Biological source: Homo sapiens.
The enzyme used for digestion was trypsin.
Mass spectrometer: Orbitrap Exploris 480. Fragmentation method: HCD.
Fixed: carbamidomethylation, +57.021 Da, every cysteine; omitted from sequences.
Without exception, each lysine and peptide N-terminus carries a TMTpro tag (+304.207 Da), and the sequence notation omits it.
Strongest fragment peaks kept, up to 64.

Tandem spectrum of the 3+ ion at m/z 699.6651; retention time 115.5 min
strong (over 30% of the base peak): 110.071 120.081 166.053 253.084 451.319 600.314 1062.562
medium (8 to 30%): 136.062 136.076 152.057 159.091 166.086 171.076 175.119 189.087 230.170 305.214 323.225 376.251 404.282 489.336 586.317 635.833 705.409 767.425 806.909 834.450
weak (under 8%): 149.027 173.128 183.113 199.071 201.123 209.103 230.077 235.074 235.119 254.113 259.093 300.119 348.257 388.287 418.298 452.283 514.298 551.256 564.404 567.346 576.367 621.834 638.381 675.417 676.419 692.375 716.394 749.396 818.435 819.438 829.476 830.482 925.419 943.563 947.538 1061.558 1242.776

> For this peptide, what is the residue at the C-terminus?
Methionine, i.e. M.

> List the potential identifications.
AISEELDHALNDMTSM(ox)
Certainty: near certain
Competing matches: none

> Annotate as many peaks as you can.
166.053 is y1, 253.084 is y2, 376.251 is b1, 489.336 is b2, 576.367 is b3, 705.409 is b4, 834.450 is b5, 947.538 is b6, 1062.562 is b7, 600.314 is b8++, 635.833 is b9++, 692.375 is b10++, 749.396 is b11++, 806.909 is b12++, 189.087 is y2-CH4SO, 235.074 is y2-H2O, 348.257 is a1, 173.128 is int(IS-CO), 183.113 is int(IS-H2O), 201.123 is int(IS), 209.103 is int(HA), 230.077 is int(ND), 259.093 is int(EE), 110.071 is immonium H, 305.214 is whole tag